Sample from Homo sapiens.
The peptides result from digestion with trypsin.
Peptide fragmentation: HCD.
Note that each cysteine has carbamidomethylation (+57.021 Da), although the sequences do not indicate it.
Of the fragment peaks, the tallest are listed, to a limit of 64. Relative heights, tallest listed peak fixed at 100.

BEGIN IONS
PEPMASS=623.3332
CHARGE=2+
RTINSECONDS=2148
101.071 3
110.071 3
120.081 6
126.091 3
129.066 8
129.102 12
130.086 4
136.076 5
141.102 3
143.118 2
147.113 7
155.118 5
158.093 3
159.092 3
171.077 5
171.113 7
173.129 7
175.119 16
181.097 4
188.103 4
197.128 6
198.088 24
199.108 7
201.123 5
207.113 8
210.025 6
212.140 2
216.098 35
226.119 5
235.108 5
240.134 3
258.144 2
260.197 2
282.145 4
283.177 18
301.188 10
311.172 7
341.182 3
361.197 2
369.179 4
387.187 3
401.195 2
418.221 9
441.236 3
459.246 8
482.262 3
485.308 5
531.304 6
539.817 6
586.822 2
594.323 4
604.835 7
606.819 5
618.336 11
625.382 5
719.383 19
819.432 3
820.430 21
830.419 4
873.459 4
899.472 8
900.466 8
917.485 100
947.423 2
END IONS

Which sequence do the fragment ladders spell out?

The precursor at m/z 623.3332 with charge 2+ has a neutral mass of 1244.652 Da.

y-ion ladder, read starting at the C-terminus, from H2O plus a proton (19.018):
y1 175.119: +156.101 = R
y2 361.197: +186.078 = W
y3 418.221: +57.024 = G
y4 531.304: +113.083 = L/I
y5 618.336: +87.032 = S
y6 719.383: +101.047 = T
y7 820.430: +101.047 = T
y8 917.485: +97.055 = P
From the final y ion to the whole peptide (MH+): 328.17 = an unresolved gap

b series from the N-terminal end, starting value H+ (1.007):
b? 129.066: +128.059 = tentatively Q, or A + G, order unknown
b? 216.098: +87.032 = S

Between the cleavages of b 216.098 and y 917.485, by the precursor mass: 113.08 = L/I

From these steps alone: [128.059]SLPTTSLGWR. Leu and Ile weigh the same, so both are written L.

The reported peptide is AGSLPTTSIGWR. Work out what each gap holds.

128.059 Da is AG, whose residues add up to 128.059.
Calculated mass 1244.651 Da; observed 1244.652 Da.

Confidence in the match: very strong
Fragment annotation: 917.485 -> y8, 216.098 -> b3, 198.088 -> b3-H2O, 820.430 -> y7, 719.383 -> y6, 175.119 -> y1, 618.336 -> y5, 418.221 -> y3, 900.466 -> y8-NH3, 129.066 -> b2, 899.472 -> y8-H2O, 459.246 -> y8^2, 173.129 -> internal SL-CO, 199.108 -> internal PT, 311.172 -> b4-H2O, 171.113 -> internal IG, 531.304 -> y4, 201.123 -> internal SL, 188.103 -> a3, 181.097 -> internal PT-H2O, 387.187 -> internal PTTS, 159.092 -> immonium W, 240.134 -> internal GSL-H2O, 101.071 -> a2, 158.093 -> y1-NH3, 361.197 -> y2, 401.195 -> y3-NH3, 143.118 -> internal IG-CO, 258.144 -> internal GSL